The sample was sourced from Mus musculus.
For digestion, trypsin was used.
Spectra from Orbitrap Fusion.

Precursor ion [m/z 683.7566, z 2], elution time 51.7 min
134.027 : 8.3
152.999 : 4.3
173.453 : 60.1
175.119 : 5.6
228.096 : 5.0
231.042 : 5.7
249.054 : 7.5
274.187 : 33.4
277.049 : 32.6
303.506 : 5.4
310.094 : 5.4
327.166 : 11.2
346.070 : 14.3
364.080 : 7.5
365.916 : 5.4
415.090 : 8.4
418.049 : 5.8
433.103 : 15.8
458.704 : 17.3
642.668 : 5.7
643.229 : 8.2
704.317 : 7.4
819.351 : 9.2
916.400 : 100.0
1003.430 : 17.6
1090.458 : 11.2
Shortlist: {"C(+58.01)DSSPDS(+27.99)AEDVR": "highly likely"}
Bond coverage: 7 of 11
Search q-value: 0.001
Observed mass: 1365.499 Da
Stretches of unproven order: C1-D2, S7-D10
Fragment annotation: 916.400 -> y8, 274.187 -> y2, 277.049 -> b2, 1003.430 -> y9, 458.704 -> y8²⁺, 433.103 -> b4-H2O, 346.070 -> b3-H2O, 1090.458 -> y10, 819.351 -> y7, 134.027 -> a1, 249.054 -> a2, 364.080 -> b3, 704.317 -> y6, 175.119 -> y1